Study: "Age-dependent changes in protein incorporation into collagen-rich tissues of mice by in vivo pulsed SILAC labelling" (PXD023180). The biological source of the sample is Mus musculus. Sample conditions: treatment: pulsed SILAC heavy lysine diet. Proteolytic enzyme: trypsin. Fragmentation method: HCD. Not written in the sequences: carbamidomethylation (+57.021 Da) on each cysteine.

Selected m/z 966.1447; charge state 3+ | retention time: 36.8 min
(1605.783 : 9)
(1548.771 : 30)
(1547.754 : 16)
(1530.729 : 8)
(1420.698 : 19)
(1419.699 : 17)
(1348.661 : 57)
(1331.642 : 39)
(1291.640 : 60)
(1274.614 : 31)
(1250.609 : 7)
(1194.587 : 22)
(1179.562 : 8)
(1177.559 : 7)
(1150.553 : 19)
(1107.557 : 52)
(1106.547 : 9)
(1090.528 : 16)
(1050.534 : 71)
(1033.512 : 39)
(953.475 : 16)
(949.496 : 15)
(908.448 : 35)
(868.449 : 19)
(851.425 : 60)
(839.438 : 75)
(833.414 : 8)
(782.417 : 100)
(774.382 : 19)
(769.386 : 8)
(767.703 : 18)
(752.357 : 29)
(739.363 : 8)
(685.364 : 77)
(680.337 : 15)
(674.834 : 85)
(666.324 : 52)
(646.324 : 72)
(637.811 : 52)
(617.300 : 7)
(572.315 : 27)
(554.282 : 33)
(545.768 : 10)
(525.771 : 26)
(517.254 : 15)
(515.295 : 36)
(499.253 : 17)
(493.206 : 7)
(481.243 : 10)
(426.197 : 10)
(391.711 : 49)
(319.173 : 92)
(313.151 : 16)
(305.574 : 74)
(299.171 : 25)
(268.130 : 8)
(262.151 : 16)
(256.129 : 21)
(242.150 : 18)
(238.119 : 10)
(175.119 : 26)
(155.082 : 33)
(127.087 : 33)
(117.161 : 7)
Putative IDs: no reliable match
Precursor neutral mass: 2895.412 Da